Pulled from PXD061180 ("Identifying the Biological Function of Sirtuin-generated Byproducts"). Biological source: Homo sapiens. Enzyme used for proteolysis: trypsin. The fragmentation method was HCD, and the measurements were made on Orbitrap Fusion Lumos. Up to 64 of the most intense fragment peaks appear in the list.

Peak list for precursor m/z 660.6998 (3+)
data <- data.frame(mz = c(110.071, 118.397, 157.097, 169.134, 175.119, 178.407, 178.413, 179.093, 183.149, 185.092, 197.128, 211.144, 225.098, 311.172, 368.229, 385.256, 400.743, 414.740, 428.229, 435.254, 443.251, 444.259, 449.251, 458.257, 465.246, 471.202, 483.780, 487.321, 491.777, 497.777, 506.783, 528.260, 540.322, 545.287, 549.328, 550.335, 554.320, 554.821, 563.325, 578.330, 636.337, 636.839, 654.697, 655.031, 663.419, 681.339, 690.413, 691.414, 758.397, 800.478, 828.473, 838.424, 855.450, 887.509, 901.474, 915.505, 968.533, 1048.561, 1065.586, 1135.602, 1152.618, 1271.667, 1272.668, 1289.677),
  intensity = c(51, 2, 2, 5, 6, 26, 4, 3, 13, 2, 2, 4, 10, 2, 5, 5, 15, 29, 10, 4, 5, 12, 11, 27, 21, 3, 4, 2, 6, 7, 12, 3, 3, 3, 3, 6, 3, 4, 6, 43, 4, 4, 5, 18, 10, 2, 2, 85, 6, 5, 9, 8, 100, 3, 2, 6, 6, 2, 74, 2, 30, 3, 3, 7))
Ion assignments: 175.119 y1, 385.256 y3, 545.287 y4, 758.397 y6, 855.450 y7, 428.229 y7^2, 968.533 y8, 1065.586 y9, 1152.618 y10, 1289.677 y11, 465.246 b1, 578.330 b2, 691.414 b3, 828.473 b4, 414.740 b4^2, 915.505 b5, 458.257 b5^2, 506.783 b6^2, 563.325 b7^2, 368.229 y3-NH3, 528.260 y4-NH3, 838.424 y7-NH3, 1048.561 y9-NH3, 1135.602 y10-NH3, 1271.667 y11-H2O, 636.337 y11-H2O^2, 449.251 b5-H2O^2, 497.777 b6-H2O^2, 554.320 b7-H2O^2, 550.335 a2, 663.419 a3, 800.478 a4, 887.509 a5, 654.697 prec-H2O^3, 655.031 prec-NH3^3, 157.097 internal SP-CO, 169.134 internal PV-CO, 183.149 internal PI-CO, 185.092 internal SP, 197.128 internal PV, 211.144 internal PI, 225.098 internal HS, 311.172 internal PVN, 471.202 internal PVNC(cam), 681.339 internal PIPVNC(cam), 110.071 immonium H, 554.821 b7-H2O^2 isotope, 636.839 y11-H2O^2 isotope, 1272.668 y11-H2O isotope
Candidate peptides:
- (tmtpro)-C(cam)LLHSPIPVNC(cam)PIR	99%
Formula: C81[13C]7H147N23[15N]2O22S2; Precursor error: +0.3 ppm; Cleavages seen: 11 of 13; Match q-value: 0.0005; Precursor neutral mass: 1979.078 Da; Specificity: one end was not made by the enzyme